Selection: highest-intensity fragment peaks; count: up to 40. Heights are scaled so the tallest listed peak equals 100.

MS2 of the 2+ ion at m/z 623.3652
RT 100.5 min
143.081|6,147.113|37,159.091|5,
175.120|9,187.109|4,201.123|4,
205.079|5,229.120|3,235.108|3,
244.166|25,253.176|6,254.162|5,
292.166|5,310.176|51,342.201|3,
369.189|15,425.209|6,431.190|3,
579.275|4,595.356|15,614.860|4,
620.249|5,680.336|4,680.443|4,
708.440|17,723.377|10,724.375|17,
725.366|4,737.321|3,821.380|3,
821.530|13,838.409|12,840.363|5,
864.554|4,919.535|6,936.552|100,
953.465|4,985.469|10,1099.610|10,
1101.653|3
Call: RPDLILLDYK, probability 0.99
PTMs: none | Monoisotopic mass: 1244.7129 Da | Precursor error: +2.4 ppm | Bonds covered: 7 of 9 | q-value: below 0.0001 | Neutral mass: 1244.716 Da | Residues whose order the peaks leave open: R1-P2
Assigned peaks: 147.11 is y1, 201.12 is internal DL-CO, 229.12 is internal DL, 254.16 is b2, 292.17 is y2-H2O, 310.18 is y2, 342.20 is internal DLI, 369.19 is b3, 595.36 is b5, 680.44 is a6, 708.44 is b6, 821.53 is b7, 936.55 is b8, 1099.61 is b9

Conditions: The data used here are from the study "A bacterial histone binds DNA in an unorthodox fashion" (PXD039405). Sample conditions: organism: Bdellovibrio bacteriovorus; material: cells; extract: whole cell extract; method: Q Exactive, HCD, 120 min gradient. Proteins were proteolysed with trypsin. Fragmentation | HCD.